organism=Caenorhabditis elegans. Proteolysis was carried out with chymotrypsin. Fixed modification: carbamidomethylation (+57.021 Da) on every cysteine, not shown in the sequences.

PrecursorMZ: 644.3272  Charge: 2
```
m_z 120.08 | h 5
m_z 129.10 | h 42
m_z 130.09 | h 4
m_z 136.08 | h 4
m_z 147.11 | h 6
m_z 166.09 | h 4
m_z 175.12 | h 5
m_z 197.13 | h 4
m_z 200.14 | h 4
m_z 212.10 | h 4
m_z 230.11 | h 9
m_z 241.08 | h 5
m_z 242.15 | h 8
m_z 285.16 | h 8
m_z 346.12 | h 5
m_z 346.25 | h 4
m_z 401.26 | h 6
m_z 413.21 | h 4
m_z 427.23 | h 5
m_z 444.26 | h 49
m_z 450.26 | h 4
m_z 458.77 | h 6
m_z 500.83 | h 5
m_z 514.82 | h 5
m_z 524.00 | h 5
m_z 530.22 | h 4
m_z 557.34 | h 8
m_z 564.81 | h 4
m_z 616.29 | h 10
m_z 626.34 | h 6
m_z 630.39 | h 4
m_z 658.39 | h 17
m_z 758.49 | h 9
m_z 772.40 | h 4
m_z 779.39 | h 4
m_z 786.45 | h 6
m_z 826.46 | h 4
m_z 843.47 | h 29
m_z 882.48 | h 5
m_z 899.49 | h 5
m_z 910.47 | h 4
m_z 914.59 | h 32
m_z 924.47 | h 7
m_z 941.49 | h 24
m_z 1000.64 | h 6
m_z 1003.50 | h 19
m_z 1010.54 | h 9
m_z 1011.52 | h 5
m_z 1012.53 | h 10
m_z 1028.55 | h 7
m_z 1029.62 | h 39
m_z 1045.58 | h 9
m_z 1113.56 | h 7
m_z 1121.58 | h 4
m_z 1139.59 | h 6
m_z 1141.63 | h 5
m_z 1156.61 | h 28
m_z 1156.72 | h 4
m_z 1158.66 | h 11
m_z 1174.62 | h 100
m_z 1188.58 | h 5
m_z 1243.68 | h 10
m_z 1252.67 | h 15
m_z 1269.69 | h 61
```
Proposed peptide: VGQCGQTIPATR, 0.99
Theoretical neutral mass: 1286.6401 Da; Error: -0.2 ppm; Explained intensity: 26%; Bond coverage: 8 of 11; From protein: DUF19 domain-containing protein (CELE_T19B10.2, Q22562); Residues: 220-231; Observed mass: 1286.640 Da; Peptide ends: one end was not made by the enzyme; Order not fixed by the main ion series: G2-Q3, P9-T11
Labelled peaks:
m/z 175.12: y1
m/z 444.26: y4
m/z 557.34: y5
m/z 658.39: y6
m/z 786.45: y7
m/z 843.47: y8
m/z 1003.50: y9
m/z 1188.58: y11
m/z 285.16: b3
m/z 427.23: y4-NH3
m/z 129.10: a2
m/z 346.12: internal GQC